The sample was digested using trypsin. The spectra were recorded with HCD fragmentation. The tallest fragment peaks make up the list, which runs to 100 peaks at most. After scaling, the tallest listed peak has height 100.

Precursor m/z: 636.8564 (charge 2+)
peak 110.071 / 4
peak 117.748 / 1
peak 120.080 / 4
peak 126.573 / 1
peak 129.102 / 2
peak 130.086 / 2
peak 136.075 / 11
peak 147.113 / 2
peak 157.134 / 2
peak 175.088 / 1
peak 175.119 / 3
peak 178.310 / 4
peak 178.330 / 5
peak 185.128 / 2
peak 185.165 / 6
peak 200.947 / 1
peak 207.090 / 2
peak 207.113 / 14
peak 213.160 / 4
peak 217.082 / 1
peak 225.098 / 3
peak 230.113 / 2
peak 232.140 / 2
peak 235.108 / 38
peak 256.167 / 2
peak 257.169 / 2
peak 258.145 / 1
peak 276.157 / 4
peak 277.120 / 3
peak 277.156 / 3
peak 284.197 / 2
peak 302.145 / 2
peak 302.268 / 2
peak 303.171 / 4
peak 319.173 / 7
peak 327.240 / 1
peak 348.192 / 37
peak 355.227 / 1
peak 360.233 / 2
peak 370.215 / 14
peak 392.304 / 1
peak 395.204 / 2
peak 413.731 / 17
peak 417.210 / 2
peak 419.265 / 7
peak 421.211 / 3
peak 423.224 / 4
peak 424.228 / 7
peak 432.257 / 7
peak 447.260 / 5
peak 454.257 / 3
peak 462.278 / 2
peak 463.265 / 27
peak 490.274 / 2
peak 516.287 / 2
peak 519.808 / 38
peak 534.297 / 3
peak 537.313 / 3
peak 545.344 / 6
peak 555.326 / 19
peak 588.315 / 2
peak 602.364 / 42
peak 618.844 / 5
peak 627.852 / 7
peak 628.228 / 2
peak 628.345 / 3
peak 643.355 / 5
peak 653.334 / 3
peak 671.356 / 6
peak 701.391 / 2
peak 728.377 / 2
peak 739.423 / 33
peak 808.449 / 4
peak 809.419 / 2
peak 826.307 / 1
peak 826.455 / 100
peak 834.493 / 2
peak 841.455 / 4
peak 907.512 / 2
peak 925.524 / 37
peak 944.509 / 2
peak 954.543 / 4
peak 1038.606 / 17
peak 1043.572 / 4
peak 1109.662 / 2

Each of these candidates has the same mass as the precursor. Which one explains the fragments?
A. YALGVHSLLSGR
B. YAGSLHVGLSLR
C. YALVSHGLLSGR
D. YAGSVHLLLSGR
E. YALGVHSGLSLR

C, i.e. YALVSHGLLSGR. For the b and y ions, the match counts are 16 for A, 8 for B, 23 for C, 13 for D and 11 for E.

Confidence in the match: firm
Peak labels:
826.46	y8
602.36	y6
519.81	y10^2+
235.11	b2
348.19	b3
925.52	y9
739.42	y7
463.27	y9^2+
555.33	y11^2+
1038.61	y10
413.73	y8^2+
370.22	y7^2+
207.11	a2
136.08	imm Y
419.27	a4
319.17	y3
432.26	y4
627.85	p-H2O^2+
545.34	y5
671.36	b6
185.17	internal LV-CO
643.36	a6
447.26	b4
954.54	b9
841.46	b8
808.45	y8-H2O
110.07	imm H
213.16	internal LV
175.12	y1
225.10	internal SH
628.35	p-NH3^2+
534.30	b5
454.26	y9-H2O^2+
728.38	b7
185.13	internal AL
157.13	internal AL-CO
207.09	internal SH-H2O
232.14	y2
284.20	internal ALV
516.29	b5-H2O
302.15	y3-NH3
395.20	internal SHGL
907.51	y9-H2O
258.15	internal LSG